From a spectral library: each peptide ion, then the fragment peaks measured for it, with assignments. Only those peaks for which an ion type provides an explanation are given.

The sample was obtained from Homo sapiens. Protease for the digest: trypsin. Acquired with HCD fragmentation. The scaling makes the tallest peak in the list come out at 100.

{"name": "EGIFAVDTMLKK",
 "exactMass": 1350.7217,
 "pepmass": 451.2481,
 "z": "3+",
 "masses": [102.056,120.081,129.103,130.087,143.118,147.113,169.061,171.113,187.072,191.118,215.103,219.113,242.187,275.208,310.694,330.112,348.123,368.208,388.292,417.742,429.212,453.261,461.207,519.333,526.795,620.381,717.397,735.408,834.476,905.513],
 "heights": [4,100,16,5,31,7,8,9,5,21,4,20,6,11,3,5,6,4,8,11,5,12,4,7,9,15,5,39,19,12],
 "annotation": ["a1+","imm. F","y1-H2O+","y1-NH3+","internal GI-CO","y1+","b2-H2O+","internal GI","b2+","internal FA-CO","internal VD","internal FA","internal LK","y2+","y5++","internal DTM-H2O","internal DTM","y6++","y3+","y7++","b4-H2O+","y8++","internal DTML","y4+","y9++","y5+","y6-H2O+","y6+","y7+","y8+"]}
Probability correct: 0.99